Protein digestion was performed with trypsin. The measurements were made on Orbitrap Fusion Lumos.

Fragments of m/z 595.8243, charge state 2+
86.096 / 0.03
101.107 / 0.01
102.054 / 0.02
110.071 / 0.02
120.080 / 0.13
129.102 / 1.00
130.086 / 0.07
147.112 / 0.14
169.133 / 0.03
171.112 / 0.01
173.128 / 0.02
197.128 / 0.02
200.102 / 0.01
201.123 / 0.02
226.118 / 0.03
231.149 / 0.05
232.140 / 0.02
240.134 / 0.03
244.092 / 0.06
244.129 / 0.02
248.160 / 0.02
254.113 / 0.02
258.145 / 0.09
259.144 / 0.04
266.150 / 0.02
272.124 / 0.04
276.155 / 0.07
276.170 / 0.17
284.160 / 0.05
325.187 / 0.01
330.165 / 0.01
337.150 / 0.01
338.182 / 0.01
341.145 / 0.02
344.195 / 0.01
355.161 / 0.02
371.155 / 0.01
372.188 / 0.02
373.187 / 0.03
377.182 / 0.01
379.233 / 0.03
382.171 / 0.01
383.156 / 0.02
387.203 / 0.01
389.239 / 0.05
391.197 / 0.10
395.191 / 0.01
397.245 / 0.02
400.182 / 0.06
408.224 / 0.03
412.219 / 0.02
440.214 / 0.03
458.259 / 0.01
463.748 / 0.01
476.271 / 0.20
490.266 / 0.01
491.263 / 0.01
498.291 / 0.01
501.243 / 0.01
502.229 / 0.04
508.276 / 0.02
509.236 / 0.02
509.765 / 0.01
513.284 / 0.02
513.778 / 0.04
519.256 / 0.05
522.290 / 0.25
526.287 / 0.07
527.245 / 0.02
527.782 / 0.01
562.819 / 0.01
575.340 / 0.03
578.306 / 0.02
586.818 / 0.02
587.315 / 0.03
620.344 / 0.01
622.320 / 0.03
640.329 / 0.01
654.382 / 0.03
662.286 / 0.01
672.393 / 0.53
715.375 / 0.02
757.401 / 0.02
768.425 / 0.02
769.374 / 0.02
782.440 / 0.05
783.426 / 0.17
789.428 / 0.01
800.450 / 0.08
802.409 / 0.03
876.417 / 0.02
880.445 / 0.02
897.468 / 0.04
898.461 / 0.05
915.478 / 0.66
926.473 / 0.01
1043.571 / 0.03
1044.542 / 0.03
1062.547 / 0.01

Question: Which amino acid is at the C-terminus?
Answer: Lysine [K].

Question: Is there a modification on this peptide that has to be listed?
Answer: No, nothing to report.

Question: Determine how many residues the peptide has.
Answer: The peptide is 10 residues long.

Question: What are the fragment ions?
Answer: 147.11 (y1 +K), 276.16 (y2 +E), 389.24 (y3 +L), 476.27 (y4 +S), 575.34 (y5 +V), 672.39 (y6 +P), 800.45 (y7 +Q), 1043.57 (y9 +KD), 522.29 (y9++), 276.17 (b2 +FK), 391.20 (b3 +D), 519.26 (b4 +Q), 715.38 (b6 +PV), 802.41 (b7 +S), 1044.54 (b9 +LE), 129.10 (y1-H2O), 130.09 (y1-NH3), 258.15 (y2-H2O), 458.26 (y4-H2O), 654.38 (y6-H2O), 782.44 (y7-H2O), 783.43 (y7-NH3), 513.28 (y9-H2O++), 513.78 (y9-NH3++), 259.14 (b2-NH3), 373.19 (b3-H2O), 501.24 (b4-H2O), 502.23 (b4-NH3), 898.46 (b8-NH3), 491.26 (a4), 586.82 (prec-H2O++), 587.32 (prec-NH3++), 169.13 (PV-CO internal), 173.13 (SL-CO internal), 197.13 (PV internal), 201.12 (SL internal), 226.12 (QP internal), 244.09 (DQ internal), 244.13 (KD internal), 266.15 (PVS-H2O internal), 284.16 (PVS internal), 325.19 (QPV internal), 330.17 (SLE internal), 341.15 (DQP internal), 372.19 (KDQ internal), 397.25 (PVSL internal), 412.22 (QPVS internal), 440.21 (DQPV internal), 526.29 (PVSLE internal), 86.10 (Imm-L/I), 101.11 (Imm-K), 102.05 (Imm-E), 120.08 (Imm-F)

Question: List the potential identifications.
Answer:
#1 FKDQPVSLEK 99%

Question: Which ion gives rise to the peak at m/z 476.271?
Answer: m/z 476.271 is assigned as y4, that is, the last 4 residues (SLEK), charge 1+.

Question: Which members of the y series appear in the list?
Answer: y1, y2, y3, y4, y5, y6, y7 and y9.

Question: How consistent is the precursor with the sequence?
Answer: Error in ppm: -0.2 (calculated m/z 595.8244).